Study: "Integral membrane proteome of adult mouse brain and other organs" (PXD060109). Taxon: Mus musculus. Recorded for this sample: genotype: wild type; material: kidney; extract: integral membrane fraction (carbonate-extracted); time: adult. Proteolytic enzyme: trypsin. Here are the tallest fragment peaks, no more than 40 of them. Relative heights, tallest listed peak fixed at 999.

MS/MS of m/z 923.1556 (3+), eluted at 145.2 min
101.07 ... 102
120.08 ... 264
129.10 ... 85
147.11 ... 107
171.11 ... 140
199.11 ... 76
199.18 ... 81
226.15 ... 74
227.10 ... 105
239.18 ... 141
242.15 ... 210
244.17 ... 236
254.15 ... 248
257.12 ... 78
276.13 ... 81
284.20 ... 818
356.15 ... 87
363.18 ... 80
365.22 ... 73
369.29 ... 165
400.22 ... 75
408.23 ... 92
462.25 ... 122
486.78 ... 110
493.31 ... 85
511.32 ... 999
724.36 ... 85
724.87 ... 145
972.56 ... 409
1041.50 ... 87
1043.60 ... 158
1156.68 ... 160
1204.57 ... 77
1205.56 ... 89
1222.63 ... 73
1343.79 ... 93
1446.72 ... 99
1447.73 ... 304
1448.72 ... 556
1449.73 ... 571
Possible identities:
- GTLQQFVDNFFQSVLAPGHAVPPAVK | 60%
Measured neutral mass: 2766.445 Da
Peak annotations: 511.32 y5 | 284.20 internal VLA | 972.56 y10 | 120.08 imm F | 254.15 b3-H2O | 244.17 a3 | 1156.68 y12 | 1043.60 y11 | 462.25 internal PGHAV | 486.78 y10++ | 147.11 y1 | 101.07 imm Q | 129.10 y1-H2O | 363.18 internal APGH | 400.22 b4 | 365.22 internal AVPP